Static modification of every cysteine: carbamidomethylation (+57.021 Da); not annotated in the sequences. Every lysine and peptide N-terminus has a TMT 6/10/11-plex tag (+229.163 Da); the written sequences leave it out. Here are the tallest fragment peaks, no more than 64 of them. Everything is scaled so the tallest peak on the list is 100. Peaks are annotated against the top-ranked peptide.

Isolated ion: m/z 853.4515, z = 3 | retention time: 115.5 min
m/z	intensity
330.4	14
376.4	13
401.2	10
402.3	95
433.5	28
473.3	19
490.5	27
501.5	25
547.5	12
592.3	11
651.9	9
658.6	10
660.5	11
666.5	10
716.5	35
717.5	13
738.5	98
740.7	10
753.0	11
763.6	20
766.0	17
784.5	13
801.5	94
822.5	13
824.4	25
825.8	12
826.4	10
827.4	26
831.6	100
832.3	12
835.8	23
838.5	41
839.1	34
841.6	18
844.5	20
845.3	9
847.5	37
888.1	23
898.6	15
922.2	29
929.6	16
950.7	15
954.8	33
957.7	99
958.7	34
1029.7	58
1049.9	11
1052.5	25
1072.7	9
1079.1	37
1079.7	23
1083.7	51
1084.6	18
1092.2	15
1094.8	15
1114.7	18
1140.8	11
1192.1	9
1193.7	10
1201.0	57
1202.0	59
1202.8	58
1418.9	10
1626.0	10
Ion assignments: 957.7 y7+, 738.5 y12++, 402.3 b2+, 801.5 b14++, 1029.7 y18++, 1083.7 b9+, 847.5 precursor-H2O+++, 1079.1 y19++, 716.5 y5+, 958.7 y7+ isotope, 954.8 b8+, 922.2 b16++, 433.5 y2+, 501.5 b3+, 888.1 y15++, 844.5 y6+, 473.3 a3+, 841.6 b7+, 1084.6 b9+ isotope, 1092.2 b20++, 950.7 b17++, 330.4 y4++, 784.5 b6+, 376.4 y1+, 717.5 y5+ isotope, 1140.8 b10+, 1418.9 y11+
Best hit: GDVPSVGLEGPNIDLQGPEGK and a sodium ion in place of a proton (+21.982 Da), position not fixed by the fragments (strong, 90%)
Taxon: Mus musculus
Neutral mass: 2557.333 Da

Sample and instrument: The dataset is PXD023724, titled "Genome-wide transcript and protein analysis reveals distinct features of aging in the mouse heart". Sample from Mus musculus. Protease for the digest: trypsin. Setup: Orbitrap Fusion, CID. Fragments were measured at unit resolution, so match them within 0.5 m/z.